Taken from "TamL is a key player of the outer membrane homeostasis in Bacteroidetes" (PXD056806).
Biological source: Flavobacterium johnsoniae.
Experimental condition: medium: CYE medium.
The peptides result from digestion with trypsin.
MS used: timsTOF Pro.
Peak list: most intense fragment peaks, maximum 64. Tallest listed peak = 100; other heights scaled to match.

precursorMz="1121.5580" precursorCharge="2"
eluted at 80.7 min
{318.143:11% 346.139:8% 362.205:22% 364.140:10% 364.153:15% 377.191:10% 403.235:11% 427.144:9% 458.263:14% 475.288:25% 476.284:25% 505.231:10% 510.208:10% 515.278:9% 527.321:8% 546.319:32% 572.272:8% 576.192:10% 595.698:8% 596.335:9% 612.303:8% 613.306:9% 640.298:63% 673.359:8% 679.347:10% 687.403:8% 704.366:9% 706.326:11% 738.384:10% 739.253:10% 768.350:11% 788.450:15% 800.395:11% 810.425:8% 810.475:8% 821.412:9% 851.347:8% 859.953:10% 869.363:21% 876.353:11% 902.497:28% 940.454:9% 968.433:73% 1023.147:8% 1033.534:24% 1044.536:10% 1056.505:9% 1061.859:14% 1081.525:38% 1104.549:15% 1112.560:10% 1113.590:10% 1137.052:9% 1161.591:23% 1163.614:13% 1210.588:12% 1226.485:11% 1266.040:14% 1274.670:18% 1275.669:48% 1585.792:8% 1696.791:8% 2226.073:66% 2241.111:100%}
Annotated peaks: [(362.205, "y3"), (475.288, "y4"), (546.319, "y5"), (788.450, "y7"), (902.497, "y8"), (1033.534, "y9"), (1161.591, "y10"), (1274.670, "y11"), (364.153, "b3"), (640.298, "b5"), (869.363, "b7"), (968.433, "b8"), (1081.525, "b9"), (1696.791, "b14"), (458.263, "y4-NH3"), (1585.792, "y14-NH3"), (346.139, "b3-H2O"), (851.347, "b7-H2O"), (612.303, "a5"), (1112.560, "prec-H2O++")]
Proposed sequence: DFTYIDNVIQMNELAINTK, 99%
Mods: none
Theoretical neutral mass: 2241.0987 Da
Share of listed intensity explained: 42%
Cleavages seen: 11 of 18
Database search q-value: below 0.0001
Protein match: NAD-dependent epimerase/dehydratase (Fjoh_0359, A5FN21)
Residues: 219-237
Taxon: Flavobacterium johnsoniae
Neutral mass: 2241.101 Da
Order not fixed by the main ion series: D1-T3, Y4-I5, D6-N7, E13-L14, N17-K19